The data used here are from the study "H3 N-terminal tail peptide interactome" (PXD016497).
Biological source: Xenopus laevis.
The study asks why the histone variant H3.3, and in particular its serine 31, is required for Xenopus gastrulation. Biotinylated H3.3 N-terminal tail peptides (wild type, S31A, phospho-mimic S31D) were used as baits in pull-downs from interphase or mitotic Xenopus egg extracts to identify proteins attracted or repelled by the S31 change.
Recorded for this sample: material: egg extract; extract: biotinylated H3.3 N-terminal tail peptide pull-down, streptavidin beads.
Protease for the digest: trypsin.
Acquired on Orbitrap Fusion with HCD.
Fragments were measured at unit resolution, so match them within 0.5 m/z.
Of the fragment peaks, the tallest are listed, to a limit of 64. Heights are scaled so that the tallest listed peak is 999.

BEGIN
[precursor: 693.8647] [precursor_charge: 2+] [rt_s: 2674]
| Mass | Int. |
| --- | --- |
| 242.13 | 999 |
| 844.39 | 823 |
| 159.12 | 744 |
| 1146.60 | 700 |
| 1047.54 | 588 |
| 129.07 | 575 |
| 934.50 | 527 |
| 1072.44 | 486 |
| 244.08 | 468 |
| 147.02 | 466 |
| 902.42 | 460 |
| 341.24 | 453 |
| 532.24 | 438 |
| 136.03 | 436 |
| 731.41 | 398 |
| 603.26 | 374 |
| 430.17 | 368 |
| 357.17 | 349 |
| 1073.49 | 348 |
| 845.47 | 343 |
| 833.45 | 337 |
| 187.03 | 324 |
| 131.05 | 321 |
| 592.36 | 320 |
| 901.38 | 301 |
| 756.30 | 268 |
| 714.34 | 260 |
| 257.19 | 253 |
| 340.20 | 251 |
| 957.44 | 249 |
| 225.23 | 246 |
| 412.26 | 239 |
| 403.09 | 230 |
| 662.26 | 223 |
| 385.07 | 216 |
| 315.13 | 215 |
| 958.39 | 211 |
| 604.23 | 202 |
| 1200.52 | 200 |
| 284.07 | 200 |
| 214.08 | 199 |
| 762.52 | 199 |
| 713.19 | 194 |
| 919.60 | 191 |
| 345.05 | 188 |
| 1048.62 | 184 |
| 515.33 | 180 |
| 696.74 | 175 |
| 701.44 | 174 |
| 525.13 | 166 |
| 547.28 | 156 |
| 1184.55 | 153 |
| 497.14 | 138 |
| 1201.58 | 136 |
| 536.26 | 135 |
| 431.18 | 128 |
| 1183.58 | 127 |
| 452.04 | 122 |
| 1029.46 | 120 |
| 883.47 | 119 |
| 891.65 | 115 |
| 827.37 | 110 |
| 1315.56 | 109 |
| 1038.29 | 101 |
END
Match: SVQDLLQAEQQK
Assignment confidence: 99%
Mass error: -0.2 ppm
Explained intensity: 43%
Cleavages seen: 9 of 11
Precursor neutral mass: 1385.715 Da
Fragment assignments: y1 at 147.02 | y3 at 403.09 | y4 at 532.24 | y5 at 603.26 | y6 at 731.41 | y7 at 844.39 | y8 at 957.44 | y9 at 1072.44 | y10 at 1200.52 | b2 at 187.03 | b3 at 315.13 | b4 at 430.17 | y1-H2O at 129.07 | y2-H2O at 257.19 | y3-H2O at 385.07 | y6-NH3 at 714.34 | y10-NH3 at 1183.58 | b4-H2O at 412.26 | b5-H2O at 525.13 | a2 at 159.12 | y7-NH3 or a8 at 827.37 | b4+i at 431.18 | y7+i at 845.47 | y9+i at 1073.49 | y10+i at 1201.58